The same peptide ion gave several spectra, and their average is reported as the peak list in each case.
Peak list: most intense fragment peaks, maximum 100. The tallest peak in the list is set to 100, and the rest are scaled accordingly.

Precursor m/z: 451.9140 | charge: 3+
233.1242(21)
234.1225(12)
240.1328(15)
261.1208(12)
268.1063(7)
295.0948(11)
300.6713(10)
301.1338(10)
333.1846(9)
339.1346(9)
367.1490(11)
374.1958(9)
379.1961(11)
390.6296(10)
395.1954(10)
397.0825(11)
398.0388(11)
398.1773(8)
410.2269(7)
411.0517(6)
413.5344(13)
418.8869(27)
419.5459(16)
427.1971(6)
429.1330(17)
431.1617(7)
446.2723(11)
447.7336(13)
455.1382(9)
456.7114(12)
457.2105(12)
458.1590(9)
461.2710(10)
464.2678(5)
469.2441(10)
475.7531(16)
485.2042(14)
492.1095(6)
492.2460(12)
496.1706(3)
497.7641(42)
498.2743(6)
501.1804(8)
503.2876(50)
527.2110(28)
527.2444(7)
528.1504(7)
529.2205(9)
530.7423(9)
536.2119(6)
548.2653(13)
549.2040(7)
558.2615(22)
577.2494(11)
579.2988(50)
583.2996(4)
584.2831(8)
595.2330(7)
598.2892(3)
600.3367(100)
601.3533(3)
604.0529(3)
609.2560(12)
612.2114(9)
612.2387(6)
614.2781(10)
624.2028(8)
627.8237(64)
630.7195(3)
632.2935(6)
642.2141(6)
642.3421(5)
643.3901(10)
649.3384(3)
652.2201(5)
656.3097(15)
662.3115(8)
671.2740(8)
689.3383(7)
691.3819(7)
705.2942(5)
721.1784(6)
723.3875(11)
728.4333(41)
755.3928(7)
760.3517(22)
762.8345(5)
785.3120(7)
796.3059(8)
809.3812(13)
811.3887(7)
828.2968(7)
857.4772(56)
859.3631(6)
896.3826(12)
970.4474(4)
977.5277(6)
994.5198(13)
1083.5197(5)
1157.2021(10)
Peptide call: VPYHEKPGIGTR 0.99
Modified residues: none
Chemical formula: C61H96N18O17
Calculated monoisotopic mass: 1352.7201 Da
Backbone bonds with an ion: 9 of 11
Peaks accounted for: y6^2+ = 300.67, y3 = 333.18, int HEK = 395.20, int PYH = 398.18, y11^3+ = 418.89, y4 = 446.27, int HEKP = 492.25, y9^2+ = 497.76, y9^2+ isotope = 498.27, y5 = 503.29, int PYHE = 527.21, int YHEK = 558.26, y10^2+ = 579.30, y6-NH3 = 583.30, y6 = 600.34, y11^2+ = 627.82, y7 = 728.43, y8 = 857.48, y9 = 994.52

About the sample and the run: Biological source: Zea mays. Peptide fragmentation: CID.